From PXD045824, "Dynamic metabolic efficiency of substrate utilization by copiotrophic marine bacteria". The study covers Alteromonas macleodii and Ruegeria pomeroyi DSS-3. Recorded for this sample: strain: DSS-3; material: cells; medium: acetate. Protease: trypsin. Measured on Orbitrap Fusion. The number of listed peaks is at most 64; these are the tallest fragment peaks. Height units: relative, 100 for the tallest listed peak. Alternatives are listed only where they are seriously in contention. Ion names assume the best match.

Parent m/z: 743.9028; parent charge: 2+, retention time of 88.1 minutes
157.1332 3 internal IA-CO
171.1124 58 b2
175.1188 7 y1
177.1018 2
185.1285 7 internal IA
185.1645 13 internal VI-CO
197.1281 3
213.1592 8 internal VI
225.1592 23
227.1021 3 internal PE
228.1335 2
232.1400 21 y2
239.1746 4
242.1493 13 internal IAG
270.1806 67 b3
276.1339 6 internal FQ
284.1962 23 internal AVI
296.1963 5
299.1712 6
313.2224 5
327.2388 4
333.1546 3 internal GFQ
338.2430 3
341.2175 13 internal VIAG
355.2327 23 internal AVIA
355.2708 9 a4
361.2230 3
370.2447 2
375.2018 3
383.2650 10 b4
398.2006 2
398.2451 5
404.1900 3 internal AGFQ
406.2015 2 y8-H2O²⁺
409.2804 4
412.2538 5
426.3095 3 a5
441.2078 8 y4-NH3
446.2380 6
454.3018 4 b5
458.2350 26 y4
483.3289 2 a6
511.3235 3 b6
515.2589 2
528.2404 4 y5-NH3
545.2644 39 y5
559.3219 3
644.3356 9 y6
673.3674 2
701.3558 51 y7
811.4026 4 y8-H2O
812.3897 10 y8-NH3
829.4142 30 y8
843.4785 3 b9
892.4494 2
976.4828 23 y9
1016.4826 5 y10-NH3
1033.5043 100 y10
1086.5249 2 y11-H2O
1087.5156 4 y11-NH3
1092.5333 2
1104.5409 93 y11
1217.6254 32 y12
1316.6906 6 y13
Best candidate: VAVIAGFQGVSPEGR
Est. probability: 0.99
Calculated mass: 1485.7940 Da
Matched intensity: 88%
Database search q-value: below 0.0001
Protein match: Aspartokinase (SPO3035, Q5LP17)
Precursor neutral mass: 1485.791 Da